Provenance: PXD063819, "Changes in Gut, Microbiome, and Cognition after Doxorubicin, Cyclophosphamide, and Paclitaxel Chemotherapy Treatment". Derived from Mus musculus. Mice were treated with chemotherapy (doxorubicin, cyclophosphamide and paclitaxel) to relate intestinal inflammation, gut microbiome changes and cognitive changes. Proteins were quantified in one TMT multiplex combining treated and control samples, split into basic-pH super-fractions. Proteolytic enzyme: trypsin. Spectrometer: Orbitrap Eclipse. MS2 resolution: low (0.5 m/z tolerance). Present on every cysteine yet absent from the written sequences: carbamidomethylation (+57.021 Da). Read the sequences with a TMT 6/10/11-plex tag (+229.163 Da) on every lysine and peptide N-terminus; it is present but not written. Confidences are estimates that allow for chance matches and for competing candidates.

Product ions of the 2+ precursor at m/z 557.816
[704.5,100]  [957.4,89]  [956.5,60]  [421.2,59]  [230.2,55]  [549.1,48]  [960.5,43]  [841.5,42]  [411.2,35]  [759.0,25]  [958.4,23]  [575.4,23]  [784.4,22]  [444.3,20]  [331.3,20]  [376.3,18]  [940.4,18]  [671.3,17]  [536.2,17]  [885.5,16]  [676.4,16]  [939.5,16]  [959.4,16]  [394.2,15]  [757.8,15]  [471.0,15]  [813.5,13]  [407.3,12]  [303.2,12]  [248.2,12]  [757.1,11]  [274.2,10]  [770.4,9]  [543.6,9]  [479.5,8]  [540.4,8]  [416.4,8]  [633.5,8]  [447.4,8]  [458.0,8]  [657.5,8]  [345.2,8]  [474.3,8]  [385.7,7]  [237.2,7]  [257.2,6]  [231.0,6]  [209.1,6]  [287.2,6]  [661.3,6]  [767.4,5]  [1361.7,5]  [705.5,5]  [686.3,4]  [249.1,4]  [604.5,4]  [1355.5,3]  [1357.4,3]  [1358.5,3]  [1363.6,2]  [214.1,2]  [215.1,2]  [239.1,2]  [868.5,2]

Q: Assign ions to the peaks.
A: 257.2 [y2-NH3] | 274.2 [y2] | 303.2 [a1] | 331.3 [b1] | 394.2 [y3-NH3] | 411.2 [y3] | 416.4 [a2] | 421.2 [b5++] | 444.3 [b2] | 471.0 [b6++] | 540.4 [y4] | 549.1 [precursor-H2O++] | 575.4 [b3] | 671.3 [y5] | 676.4 [a4] | 686.3 [b4-H2O] | 704.5 [b4] | 705.5 [b4 isotope] | 767.4 [y6-NH3] | 784.4 [y6] | 813.5 [a5] | 841.5 [b5]

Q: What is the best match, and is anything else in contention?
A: TIMEHVR
Match probability: 99%

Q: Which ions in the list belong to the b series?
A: b1, b2, b3, b4, b5 and b6.

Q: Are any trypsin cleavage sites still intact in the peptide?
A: The peptide contains none.

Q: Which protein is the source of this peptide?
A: Carboxypeptidase A2 (Cpa2, Q504N0), residues 407 to 413 (shared; other genes: 1).

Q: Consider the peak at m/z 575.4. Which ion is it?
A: The ion observed at m/z 575.4 is b3. It represents the first 3 residues (TIM), charge 1+.